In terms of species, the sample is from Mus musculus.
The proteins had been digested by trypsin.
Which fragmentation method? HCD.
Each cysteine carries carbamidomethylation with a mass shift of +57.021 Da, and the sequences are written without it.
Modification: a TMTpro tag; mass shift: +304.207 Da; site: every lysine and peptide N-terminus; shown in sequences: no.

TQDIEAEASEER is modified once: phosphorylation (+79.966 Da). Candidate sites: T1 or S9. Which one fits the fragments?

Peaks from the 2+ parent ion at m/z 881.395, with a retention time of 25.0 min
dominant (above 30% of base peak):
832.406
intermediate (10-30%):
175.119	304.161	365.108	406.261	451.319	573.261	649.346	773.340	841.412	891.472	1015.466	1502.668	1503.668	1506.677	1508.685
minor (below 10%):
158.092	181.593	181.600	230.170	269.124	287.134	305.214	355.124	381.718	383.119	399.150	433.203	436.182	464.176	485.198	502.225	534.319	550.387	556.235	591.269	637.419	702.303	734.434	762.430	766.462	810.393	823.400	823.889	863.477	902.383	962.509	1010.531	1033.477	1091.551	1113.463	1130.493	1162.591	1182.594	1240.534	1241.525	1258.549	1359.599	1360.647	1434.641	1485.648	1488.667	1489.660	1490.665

The modification is placed on S9, which gives TQDIEAEAS[Phospho]EER. With the modification on S9 there is a fit to b1 at 406.261, b3 at 649.346 and b5 at 891.472; with it on T1 there is not.

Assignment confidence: near certain, 99%
Peak assignments: y1 175.119, y2 304.161, y3 433.203, b1 406.261, b2 534.319, b3 649.346, b4 762.430, b5 891.472, b6 962.509, b7 1091.551, b8 1162.591, y1-NH3 158.092, y2-NH3 287.134, y4-H3PO4 502.225, y5-H3PO4 573.261, y6-H3PO4 702.303, y7-H3PO4 773.340, y8-H3PO4 902.383, y9-H3PO4 1015.466, y10-H3PO4 1130.493, y11-H3PO4 1258.549, b10-H3PO4 1360.647, a4 734.434, a5 863.477, precursor-H3PO4++ 832.406, whole tag 305.214